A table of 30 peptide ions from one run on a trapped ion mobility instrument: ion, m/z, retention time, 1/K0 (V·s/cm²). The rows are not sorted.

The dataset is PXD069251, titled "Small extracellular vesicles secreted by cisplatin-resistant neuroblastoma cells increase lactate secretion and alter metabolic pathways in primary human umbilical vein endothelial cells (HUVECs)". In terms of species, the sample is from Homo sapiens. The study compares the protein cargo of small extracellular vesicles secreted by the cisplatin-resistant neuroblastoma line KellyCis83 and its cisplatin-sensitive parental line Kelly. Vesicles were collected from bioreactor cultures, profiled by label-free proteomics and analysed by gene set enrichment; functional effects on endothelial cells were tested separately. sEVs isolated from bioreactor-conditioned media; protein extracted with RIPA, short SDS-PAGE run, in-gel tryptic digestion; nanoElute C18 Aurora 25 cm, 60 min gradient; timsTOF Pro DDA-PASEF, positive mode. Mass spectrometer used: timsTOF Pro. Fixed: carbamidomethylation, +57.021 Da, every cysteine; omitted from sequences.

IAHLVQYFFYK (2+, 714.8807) RT 37.9 min; 1/K0 = 1.026
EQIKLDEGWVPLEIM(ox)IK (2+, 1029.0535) RT 47.8 min; 1/K0 = 1.200
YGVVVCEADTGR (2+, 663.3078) RT 20.3 min; 1/K0 = 0.930
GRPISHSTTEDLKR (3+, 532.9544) RT 7.6 min; 1/K0 = 0.834
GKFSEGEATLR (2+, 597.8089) RT 12.8 min; 1/K0 = 0.904
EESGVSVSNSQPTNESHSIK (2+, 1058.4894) RT 13.4 min; 1/K0 = 1.144
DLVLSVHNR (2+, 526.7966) RT 19.1 min; 1/K0 = 0.887
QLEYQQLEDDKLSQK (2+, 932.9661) RT 24.0 min; 1/K0 = 1.123
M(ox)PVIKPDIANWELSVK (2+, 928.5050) RT 38.3 min; 1/K0 = 1.138
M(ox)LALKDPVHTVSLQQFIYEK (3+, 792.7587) RT 40.0 min; 1/K0 = 0.967
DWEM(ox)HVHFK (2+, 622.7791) RT 18.8 min; 1/K0 = 0.909
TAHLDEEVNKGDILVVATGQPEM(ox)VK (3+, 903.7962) RT 31.0 min; 1/K0 = 1.140
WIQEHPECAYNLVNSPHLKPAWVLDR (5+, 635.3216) RT 38.2 min; 1/K0 = 0.942
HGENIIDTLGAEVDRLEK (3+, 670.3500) RT 43.3 min; 1/K0 = 0.964
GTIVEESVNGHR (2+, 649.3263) RT 12.9 min; 1/K0 = 0.966
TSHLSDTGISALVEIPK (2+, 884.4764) RT 37.1 min; 1/K0 = 1.112
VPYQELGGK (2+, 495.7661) RT 16.4 min; 1/K0 = 0.831
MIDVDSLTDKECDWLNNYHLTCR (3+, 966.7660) RT 43.4 min; 1/K0 = 1.068
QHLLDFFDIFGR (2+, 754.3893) RT 56.1 min; 1/K0 = 1.031
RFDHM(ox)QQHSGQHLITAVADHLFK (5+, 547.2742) RT 28.1 min; 1/K0 = 0.851
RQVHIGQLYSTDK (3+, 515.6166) RT 14.6 min; 1/K0 = 0.795
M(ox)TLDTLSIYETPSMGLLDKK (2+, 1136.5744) RT 43.1 min; 1/K0 = 1.330
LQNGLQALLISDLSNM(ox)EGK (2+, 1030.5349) RT 48.5 min; 1/K0 = 1.198
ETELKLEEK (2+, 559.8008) RT 13.6 min; 1/K0 = 0.907
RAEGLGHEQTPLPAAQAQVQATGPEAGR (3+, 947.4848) RT 22.0 min; 1/K0 = 1.002
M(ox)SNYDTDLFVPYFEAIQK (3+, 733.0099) RT 52.5 min; 1/K0 = 0.972
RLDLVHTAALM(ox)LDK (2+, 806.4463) RT 30.5 min; 1/K0 = 1.100
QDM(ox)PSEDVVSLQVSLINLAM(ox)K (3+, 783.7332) RT 52.2 min; 1/K0 = 1.056
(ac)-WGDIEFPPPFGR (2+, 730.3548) RT 50.9 min; 1/K0 = 0.970
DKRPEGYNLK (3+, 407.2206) RT 9.6 min; 1/K0 = 0.783